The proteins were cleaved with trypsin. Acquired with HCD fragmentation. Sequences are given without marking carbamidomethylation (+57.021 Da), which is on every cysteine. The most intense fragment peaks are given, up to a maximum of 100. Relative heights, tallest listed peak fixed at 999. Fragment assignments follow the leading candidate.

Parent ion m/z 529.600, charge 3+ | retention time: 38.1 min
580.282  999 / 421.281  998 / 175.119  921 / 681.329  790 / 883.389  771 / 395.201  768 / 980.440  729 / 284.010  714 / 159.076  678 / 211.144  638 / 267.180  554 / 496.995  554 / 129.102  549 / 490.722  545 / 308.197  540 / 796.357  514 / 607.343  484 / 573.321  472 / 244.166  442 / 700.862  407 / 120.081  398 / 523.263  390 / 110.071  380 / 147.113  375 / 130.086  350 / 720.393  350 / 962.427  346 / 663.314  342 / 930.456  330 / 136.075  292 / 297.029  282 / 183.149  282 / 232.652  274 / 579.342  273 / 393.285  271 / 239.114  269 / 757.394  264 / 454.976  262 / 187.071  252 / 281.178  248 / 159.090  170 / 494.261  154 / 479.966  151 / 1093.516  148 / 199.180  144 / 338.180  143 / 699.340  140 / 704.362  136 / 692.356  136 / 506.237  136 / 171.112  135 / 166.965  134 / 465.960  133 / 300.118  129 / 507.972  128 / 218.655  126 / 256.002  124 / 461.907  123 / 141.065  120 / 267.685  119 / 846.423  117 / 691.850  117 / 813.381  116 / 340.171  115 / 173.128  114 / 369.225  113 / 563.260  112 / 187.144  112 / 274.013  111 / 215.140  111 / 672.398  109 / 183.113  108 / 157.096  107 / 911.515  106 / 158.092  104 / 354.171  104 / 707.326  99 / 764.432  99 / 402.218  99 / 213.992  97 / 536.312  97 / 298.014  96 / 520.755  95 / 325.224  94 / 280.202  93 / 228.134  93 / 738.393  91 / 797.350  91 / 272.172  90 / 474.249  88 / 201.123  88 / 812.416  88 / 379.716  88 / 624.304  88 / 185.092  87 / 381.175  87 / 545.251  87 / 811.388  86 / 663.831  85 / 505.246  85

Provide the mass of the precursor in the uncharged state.
In daltons, 1585.778, from (m/z − 1.00728) × 3.

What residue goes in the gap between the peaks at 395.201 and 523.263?
The gap comes to 128.062. The residue that fits is glutamine (Q), residue mass 128.059.

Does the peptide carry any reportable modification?
The answer is no.

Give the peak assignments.
immonium Y at 136.075, y1-NH3 at 158.092, a2 at 159.076, y1 at 175.119, b2 at 187.071, internal PSD at 300.118, internal PPL at 308.197, y2 at 338.180, b4 at 381.175, y3 at 395.201, internal PPLL at 421.281, y9++ at 490.722, b5 at 494.261, y4-NH3 at 506.237, y4 at 523.263, y5-NH3 at 563.260, y5 at 580.282, b6 at 607.343, y6-H2O at 663.314, y6 at 681.329, y13-H2O++ at 691.850, y13-H2O++ isotope at 692.356, y13++ at 700.862, y7 at 796.357, y8 at 883.389, y9-H2O at 962.427, y9 at 980.440, y10 at 1093.516

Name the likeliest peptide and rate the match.
DAPPLLPSDTGQGYR 0.99